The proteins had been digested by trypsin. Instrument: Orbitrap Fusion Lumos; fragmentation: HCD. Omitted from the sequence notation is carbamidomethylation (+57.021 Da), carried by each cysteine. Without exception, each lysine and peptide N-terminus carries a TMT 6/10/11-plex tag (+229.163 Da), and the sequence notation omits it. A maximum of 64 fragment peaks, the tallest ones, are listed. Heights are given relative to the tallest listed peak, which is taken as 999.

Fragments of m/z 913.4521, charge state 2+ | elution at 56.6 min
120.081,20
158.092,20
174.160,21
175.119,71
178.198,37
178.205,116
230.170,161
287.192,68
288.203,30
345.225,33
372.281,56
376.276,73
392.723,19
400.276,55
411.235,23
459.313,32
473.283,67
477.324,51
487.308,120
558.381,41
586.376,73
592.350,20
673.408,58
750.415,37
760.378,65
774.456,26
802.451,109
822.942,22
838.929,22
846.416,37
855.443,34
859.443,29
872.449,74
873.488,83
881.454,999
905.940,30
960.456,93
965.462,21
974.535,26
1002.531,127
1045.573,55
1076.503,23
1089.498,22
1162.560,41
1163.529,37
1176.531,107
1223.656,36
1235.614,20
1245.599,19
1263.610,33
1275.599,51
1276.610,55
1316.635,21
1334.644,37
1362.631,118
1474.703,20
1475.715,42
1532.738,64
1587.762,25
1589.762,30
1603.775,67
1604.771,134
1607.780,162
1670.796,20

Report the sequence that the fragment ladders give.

With m/z 913.4521 and charge 2+, the precursor has a neutral mass of 1824.890 Da.

From a start of water plus a proton (19.018), the y ions read from the C-terminal end:
y1 175.119: +156.101 = R
y2 288.203: +113.084 = L/I
y3 345.225: +57.022 = G
Remainder from the last y ion to MH+: 1480.67 = unidentified residues

b series from the N-terminal end, starting value H+ (1.007):
b1 287.192: +286.185 = G with the terminal +229.16
b2 400.276: +113.084 = L/I
b3 487.308: +87.032 = S
b4 586.376: +99.068 = V
b5 673.408: +87.032 = S
b6 802.451: +129.043 = E
b7 873.488: +71.037 = A
b8 1002.531: +129.043 = E
b9 1162.560: +160.029 = C(+57.02)
b10 1263.610: +101.050 = T
b11 1334.644: +71.034 = A

b 1334.644 plus y 345.225 differs from the neutral mass plus two protons by 147.04 = M(+15.99)

Sequence matched: GLSVSEAECTAM[Oxidation]GLR (theoretical mass 1824.891 Da). Note that the steps do not separate L from I.

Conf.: 0.99
Fragment ions:
parent-CH4SO++ 881.45
whole tag 230.17
b8 1002.53
b3 487.31
y13-CH4SO 1362.63
b6 802.45
y11-CH4SO 1176.53
y9-CH4SO 960.46
b7 873.49
b4 586.38
y1 175.12
b1 287.19
y7-CH4SO 760.38
b5 673.41
a2 372.28
b2 400.28
y12-CH4SO isotope 1276.61
y12-CH4SO 1275.60
y14-CH4SO 1475.72
b9 1162.56
a4 558.38
b11 1334.64
b10 1263.61
y3 345.23
a3 459.31
y2 288.20
a6 774.46
a8 974.54
y10-CH4SO 1089.50
b11-H2O 1316.64
y1-NH3 158.09
b13-CH4SO 1474.70
a10 1235.61
b10-H2O 1245.60